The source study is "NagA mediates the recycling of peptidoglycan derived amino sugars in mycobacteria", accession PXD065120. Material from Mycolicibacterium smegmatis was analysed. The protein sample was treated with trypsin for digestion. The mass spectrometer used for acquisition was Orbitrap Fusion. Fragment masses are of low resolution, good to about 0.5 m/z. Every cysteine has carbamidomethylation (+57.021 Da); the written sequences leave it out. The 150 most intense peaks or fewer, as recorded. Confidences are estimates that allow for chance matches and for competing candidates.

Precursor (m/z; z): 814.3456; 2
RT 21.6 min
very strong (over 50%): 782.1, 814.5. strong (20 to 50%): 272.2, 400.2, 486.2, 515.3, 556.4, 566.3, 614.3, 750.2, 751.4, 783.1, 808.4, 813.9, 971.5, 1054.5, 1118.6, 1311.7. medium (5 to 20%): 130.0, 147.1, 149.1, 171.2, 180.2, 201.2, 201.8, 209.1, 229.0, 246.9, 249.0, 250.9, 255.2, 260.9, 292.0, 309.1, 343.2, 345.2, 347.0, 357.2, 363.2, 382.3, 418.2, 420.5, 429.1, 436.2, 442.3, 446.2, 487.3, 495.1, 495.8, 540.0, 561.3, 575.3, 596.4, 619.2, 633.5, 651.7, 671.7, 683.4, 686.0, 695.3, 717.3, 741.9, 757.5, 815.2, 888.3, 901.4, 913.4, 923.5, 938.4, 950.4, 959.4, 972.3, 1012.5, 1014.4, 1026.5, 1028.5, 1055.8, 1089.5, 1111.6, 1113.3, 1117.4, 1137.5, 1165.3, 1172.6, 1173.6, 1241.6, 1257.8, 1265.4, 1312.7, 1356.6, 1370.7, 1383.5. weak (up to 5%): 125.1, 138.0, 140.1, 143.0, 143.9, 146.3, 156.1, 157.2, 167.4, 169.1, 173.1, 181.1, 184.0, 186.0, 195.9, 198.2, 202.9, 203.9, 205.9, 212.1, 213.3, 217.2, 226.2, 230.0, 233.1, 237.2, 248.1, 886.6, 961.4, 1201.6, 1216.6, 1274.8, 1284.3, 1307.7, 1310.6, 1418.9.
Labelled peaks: y2 at 272.2, y3 at 400.2, y4 at 515.3, y5 at 614.3, y6 at 751.4, y7 at 808.4, y8 at 971.5, y8^2 at 486.2, y9 at 1118.6, y10 at 1265.4, y10^2 at 633.5, b4 at 363.2, b9 at 1014.4, b10 at 1113.3, b12 at 1356.6, y2-17 at 255.2, y3-18 at 382.3, y5-18 at 596.4, b4-18 at 345.2, a2 at 147.1, y8 M+1 at 972.3
Proposed peptides:
* SSSTM(+15.99)M(+15.99)YGHVDQPR - 99%
Molecular formula: C65H102N20O25S2; Backbone bonds with an ion: 9 of 13; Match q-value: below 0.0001; Precursor neutral mass: 1626.677 Da; Order not fixed by the main ion series: S1-T4, P13-R14